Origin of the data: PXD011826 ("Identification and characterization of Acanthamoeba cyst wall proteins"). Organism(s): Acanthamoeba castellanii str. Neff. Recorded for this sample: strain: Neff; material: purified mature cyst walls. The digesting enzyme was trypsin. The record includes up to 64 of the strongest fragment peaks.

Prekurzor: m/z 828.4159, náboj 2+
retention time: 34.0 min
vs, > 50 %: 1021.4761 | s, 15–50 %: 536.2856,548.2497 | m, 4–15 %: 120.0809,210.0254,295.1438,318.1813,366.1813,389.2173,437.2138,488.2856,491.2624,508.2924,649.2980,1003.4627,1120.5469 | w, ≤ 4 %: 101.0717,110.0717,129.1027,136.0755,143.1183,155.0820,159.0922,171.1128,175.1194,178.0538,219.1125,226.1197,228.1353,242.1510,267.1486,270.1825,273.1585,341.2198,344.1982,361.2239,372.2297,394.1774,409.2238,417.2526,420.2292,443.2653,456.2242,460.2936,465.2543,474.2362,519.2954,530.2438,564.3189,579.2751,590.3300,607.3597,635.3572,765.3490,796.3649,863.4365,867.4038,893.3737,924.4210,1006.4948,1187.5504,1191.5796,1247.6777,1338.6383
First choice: VAFFAVPGAFTPGC[Carbamidomethyl]SK (prob. 99%)
Modified residues: carbamidomethylation on C14
Chemical formula: C78H114N18O20S
Theoretical neutral mass: 1654.8177 Da
Matched intensity: 72%
Bond coverage: 11 of 15
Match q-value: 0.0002
Species: Acanthamoeba castellanii
Fragment annotation:
120.0809  immonium F
129.1027  y1-H2O+
143.1183  a2+
155.0820  internal-PG
171.1128  b2+
219.1125  internal-AF
226.1197  internal-PGA
267.1486  internal-FF-CO
295.1438  internal-FF
318.1813  b3+
366.1813  internal-AFF
394.1774  y3+
465.2543  b4+
474.2362  internal-PGAFT
508.2924  a5+
530.2438  y5-H2O+
536.2856  b5+
548.2497  y5+
607.3597  a6+
635.3572  b6+
649.2980  y6+
796.3649  y7+
867.4038  y8+
924.4210  y9+
1003.4627  y10-H2O+
1021.4761  y10+
1120.5469  y11+
1191.5796  y12+